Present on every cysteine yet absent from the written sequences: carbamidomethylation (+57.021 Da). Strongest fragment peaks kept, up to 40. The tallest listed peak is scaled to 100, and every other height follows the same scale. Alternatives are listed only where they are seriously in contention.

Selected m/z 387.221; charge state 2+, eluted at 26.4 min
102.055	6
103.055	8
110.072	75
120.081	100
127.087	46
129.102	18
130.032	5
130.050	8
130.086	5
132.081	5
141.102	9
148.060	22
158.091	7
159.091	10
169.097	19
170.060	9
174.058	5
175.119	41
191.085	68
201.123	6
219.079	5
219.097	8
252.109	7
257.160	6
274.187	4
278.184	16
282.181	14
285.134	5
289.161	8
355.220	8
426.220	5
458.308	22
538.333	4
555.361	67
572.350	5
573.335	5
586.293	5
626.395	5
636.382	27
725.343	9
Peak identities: 175.119 -> y_1 +R; 274.187 -> y_2 +V; 458.308 -> y_4 +AL; 555.361 -> y_5 +P; 278.184 -> y_5(2+); 626.395 -> y_6 +A; 219.079 -> b_2 +M[Oxidation]A; 158.091 -> y_1-NH3; 257.160 -> y_2-NH3; 538.333 -> y_5-NH3; 191.085 -> a_2; 355.220 -> precursor-CH4SO(2+); 282.181 -> int. PAL
Candidate: M[Oxidation]APALVR, confident, 99%
Share of listed intensity explained: 38%
Bonds covered: 5 of 6
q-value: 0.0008
Protein match: NAD(P)H-quinone oxidoreductase subunit K (ndhK, Q31P08)
Residues: 94-100
Measured neutral mass: 772.427 Da
Order not shown by the fragments: A4-L5

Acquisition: The sample was taken from Synechococcus elongatus PCC 7942 = FACHB-805. The study examines how thylakoid membranes and photosynthetic complexes are formed in the cyanobacterium Synechococcus elongatus PCC 7942. Thylakoid biogenesis was modulated by light: cultures were grown 14 days under growth light or high light, then the high-light culture was moved to low light for 5 days. Thylakoid membrane proteomes were compared across these stages by label-free quantification. Recorded for this sample: strain: PCC 7942; material: isolated thylakoid membranes; genotype: wild type; medium: BG11; treatment: growth light (40 µmol photons m-2 s-1); time: 14 days. Enzyme: trypsin. Note that the instrument was Q Exactive.